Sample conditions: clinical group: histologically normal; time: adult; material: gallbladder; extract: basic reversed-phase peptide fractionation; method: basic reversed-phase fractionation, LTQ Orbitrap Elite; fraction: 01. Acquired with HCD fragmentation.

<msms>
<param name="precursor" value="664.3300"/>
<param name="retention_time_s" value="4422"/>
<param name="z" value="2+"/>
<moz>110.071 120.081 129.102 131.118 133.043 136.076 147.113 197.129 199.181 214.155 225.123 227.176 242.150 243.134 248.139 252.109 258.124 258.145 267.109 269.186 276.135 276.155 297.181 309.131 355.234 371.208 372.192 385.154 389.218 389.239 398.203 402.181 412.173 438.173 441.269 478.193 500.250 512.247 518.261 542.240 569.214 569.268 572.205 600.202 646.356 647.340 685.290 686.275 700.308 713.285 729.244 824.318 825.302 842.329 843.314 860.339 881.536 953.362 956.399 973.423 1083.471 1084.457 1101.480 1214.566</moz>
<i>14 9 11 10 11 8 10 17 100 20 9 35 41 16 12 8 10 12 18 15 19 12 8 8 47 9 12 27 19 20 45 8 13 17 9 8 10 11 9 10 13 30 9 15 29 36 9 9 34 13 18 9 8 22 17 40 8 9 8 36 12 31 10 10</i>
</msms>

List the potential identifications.
ILQLC[Carbamidomethyl]MGNHEL
Assignment confidence: confident, 99%

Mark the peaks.
199.181 -> a(2), 355.234 -> b(3), 398.203 -> y(3), 242.150 -> int LQ, 860.339 -> y(7), 973.423 -> y(8), 227.176 -> b(2), 700.308 -> y(6), 1084.457 -> y(9)-NH3, 569.268 -> y(5), 842.329 -> y(7)-H2O, 214.155 -> int LQ-CO, 276.135 -> y(5)-H2O(2+), 267.109 -> int HE, 438.173 -> int GNHE, 843.314 -> y(7)-NH3, 243.134 -> y(2)-H2O, 110.071 -> imm. H, 1083.471 -> y(9)-H2O, 133.043 -> imm. C(cam), 512.247 -> y(4), 542.240 -> y(9)-H2O(2+), 1101.480 -> y(9), 1214.566 -> y(10), 252.109 -> int NH, 309.131 -> int GNH, 402.181 -> int QLC[Carbamidomethyl], 956.399 -> y(8)-NH3

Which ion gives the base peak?
At m/z 199.181 the ion is a(2), which denotes the first 2 residues (IL), charge 1+, minus CO.

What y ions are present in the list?
y3, y4, y5, y6, y7, y8, y9 and y10.

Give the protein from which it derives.
Ezrin (EZR, P15311), residues 280 to 290.

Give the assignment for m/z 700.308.
The signal at m/z 700.308 is annotated y(6): the last 6 residues (MGNHEL), charge 1+.